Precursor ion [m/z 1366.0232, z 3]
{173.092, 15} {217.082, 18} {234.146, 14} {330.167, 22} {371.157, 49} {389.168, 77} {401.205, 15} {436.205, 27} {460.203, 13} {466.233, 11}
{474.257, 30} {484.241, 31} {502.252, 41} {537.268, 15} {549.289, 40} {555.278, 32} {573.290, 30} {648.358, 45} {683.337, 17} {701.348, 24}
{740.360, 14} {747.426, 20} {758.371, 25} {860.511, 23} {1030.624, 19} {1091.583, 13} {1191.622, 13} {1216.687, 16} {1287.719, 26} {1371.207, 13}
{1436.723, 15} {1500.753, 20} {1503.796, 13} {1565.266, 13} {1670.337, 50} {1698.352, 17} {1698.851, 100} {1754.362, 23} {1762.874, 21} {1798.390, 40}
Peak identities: y2 at 234.146, y4 at 436.205, y5 at 549.289, y6 at 648.358, y7 at 747.426, y8 at 860.511, y10 at 1030.624, y12 at 1216.687, y13 at 1287.719, y15 at 1503.796, y32++ at 1698.352, b2 at 173.092, b4 at 389.168, b5 at 502.252, b6 at 573.290, b7 at 701.348, b8 at 758.371, b4-H2O at 371.157, b5-H2O at 484.241, b6-H2O at 555.278, b7-H2O at 683.337, b8-H2O at 740.360, a5 at 474.257, SE internal at 217.082, SEI internal at 330.167, ASEI internal at 401.205
Best match: TASEIAQGPLEQMMVEAEFGKTLMTDAGEGILVVLSDSK
Chance of being right: 90%
Modifications: none; Theoretical neutral mass: 4095.0102 Da; Intensity explained: 66%; Bond coverage: 16 of 38; Species: Methanococcus maripaludis; Precursor neutral mass: 4095.048 Da; Order not shown by the fragments: T1-A2, S3-E4, P9-M24, T25-D26, G28-E29, G30-I31, S36-D37, S38-K39

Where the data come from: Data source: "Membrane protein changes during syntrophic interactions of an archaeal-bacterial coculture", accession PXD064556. Organisms in this study: Nitratidesulfovibrio vulgaris str. Hildenborough and Methanococcus maripaludis S2. Experimental condition: treatment: monoculture; material: whole cells; medium: CCMA medium, anaerobic, 37 °C; time: stationary phase. Protein digestion was performed with trypsin. Instrument: Orbitrap Exploris 480; fragmentation: HCD.